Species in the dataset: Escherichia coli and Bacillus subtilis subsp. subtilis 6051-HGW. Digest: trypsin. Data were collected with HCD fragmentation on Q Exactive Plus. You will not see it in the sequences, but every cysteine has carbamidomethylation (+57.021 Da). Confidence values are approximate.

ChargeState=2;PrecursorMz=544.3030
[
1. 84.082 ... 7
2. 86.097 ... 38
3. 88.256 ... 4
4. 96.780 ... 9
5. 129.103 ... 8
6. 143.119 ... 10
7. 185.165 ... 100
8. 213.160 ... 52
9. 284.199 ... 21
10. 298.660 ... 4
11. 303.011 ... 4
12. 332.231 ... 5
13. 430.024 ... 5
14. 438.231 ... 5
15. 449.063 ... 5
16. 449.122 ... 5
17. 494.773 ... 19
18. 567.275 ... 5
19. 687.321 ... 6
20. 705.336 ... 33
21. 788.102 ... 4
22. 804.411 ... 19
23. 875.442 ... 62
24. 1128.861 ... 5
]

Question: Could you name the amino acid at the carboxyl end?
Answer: K, that is, lysine.

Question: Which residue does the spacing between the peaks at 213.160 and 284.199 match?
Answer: The gap equals 71.039 and corresponds to alanine (A), which has a residue mass of 71.037.

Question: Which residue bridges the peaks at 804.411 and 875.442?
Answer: Subtraction gives 71.031, which matches the residue mass of alanine (A) (71.037).

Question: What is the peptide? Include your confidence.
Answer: VLAVDEEKGK
How sure: 0.99

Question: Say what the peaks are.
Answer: 332.231 -> y3; 705.336 -> y6; 804.411 -> y7; 875.442 -> y8; 438.231 -> y8(2+); 494.773 -> y9(2+); 213.160 -> b2; 284.199 -> b3; 129.103 -> y1-H2O; 687.321 -> y6-H2O; 185.165 -> a2; 84.082 -> imm K-NH3; 86.097 -> imm L/I

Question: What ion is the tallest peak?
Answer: Peak m/z 185.165 -> a2: the first 2 residues (VL), charge 1+, minus CO.